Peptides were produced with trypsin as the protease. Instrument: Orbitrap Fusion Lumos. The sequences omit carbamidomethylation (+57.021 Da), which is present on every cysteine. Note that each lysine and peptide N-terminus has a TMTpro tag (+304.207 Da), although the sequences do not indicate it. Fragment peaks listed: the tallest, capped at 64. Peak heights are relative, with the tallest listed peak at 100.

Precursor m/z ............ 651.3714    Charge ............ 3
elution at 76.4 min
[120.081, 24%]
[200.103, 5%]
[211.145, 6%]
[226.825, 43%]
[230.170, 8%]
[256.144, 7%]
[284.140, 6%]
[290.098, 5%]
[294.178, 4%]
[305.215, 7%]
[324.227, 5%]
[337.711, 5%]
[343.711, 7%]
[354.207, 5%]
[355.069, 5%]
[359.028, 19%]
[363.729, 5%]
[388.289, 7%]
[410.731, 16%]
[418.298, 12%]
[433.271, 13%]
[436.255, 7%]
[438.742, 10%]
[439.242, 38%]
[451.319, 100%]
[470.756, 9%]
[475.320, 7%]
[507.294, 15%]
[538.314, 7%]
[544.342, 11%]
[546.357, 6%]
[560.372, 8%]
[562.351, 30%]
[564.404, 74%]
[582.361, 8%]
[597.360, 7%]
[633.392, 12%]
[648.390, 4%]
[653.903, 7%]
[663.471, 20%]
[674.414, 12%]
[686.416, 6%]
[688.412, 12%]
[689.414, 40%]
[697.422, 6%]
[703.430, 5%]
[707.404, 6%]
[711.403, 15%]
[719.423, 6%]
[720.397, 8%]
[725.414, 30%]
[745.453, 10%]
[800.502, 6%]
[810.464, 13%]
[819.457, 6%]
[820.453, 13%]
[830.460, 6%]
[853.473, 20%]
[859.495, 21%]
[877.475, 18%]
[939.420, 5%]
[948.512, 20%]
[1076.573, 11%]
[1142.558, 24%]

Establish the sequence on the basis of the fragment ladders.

Precursor at m/z 651.3714 and 3+, hence neutral mass 1951.092 Da.

y ions in order from the C-terminus, measured from water plus a proton (19.018):
y1 451.319: +432.301 = K(+304.21)
y2 564.404: +113.085 = L/I
y3 663.471: +99.067 = V
From the last y ion to the intact peptide (MH+): 1288.63 = unidentified residues

Starting from a proton (1.007), the b series reads from the N-terminus:
b1 418.298: +417.291 = L/I with the terminal +304.21
b2 475.320: +57.022 = G
b3 562.351: +87.031 = S
b4 725.414: +163.063 = Y
b5 853.473: +128.059 = Q
b 1142.558: +289.085 = a gap, perhaps C(+57.02) + E

Between the cleavages of b 1142.558 and y 663.471, by the precursor mass: 147.08 = F

That gives LGSYQ(289.085 Da)FVLK; these steps do not settle the rest. Mass does not tell L from I, so L stands for either.

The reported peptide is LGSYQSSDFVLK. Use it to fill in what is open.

Gap 289.085 -> SSD (289.091)
Its calculated mass is 1951.091 Da, and the precursor gives 1951.092.

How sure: 0.99
Marked peaks:
120.081: immonium F
290.098: SSD internal
305.215: cleaved tag
418.298: b1
451.319: y1
475.320: b2
544.342: b3-H2O
562.351: b3
564.404: y2
663.471: y3
697.422: a4
707.404: b4-H2O
725.414: b4
853.473: b5
1142.558: b8
Looks chimeric with: QLQANPWVEMK, 3+, precursor 651.37. Ions: b2 546.357, y2 582.361, b3 674.414, y3 711.403, b4 745.453, b5 859.495